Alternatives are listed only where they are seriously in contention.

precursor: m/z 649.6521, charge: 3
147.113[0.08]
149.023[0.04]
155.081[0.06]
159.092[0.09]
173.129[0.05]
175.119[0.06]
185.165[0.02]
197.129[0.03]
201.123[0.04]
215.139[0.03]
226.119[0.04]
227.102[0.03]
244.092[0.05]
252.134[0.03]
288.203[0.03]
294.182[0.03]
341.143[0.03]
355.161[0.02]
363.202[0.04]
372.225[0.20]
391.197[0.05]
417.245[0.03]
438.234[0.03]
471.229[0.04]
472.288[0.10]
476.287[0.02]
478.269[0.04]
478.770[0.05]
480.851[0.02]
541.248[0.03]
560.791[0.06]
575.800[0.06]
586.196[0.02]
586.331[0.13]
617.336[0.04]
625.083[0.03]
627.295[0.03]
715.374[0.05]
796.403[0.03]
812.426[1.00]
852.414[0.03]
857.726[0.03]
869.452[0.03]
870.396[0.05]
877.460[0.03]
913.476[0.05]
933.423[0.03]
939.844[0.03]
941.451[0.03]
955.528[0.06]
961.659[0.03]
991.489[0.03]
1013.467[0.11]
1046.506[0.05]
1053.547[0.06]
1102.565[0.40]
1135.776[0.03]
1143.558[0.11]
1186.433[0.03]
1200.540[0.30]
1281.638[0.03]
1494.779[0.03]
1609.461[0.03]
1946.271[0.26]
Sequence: LGGYLSEDQATPENPTVR (0.90)
Mods: none
Molecular formula: C83H131N23O31
Explained intensity: 32%
Bond coverage: 7 of 17
Protein match: DnaJ heat shock protein family (Hsp40) member C13 (Dnajc13, D4AFX7)
Residues: 1594-1611
Precursor neutral mass: 1945.934 Da
Residues whose order the peaks leave open: L1-Y4, L5-A10, P15-V17
Fragment ions: 175.119 = y1, 341.143 = internal PEN, 363.202 = a4, 391.197 = b4, 472.288 = y4, 586.331 = y5, 715.374 = y6, 812.426 = y7, 913.476 = y8

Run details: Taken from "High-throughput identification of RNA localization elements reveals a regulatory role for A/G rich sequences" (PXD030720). The origin of the sample is Mus musculus. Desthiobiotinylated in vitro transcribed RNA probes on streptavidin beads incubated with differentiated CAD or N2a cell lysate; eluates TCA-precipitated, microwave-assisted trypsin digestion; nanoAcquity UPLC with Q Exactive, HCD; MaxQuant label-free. Recorded for this sample: material: RNA pull-down eluate from differentiated neuronal cell lysate; extract: desthiobiotinylated RNA affinity purification. The protease here was trypsin. These spectra were measured on Q Exactive HF. Charge deconvolution was applied to those fragments whose charge was readable.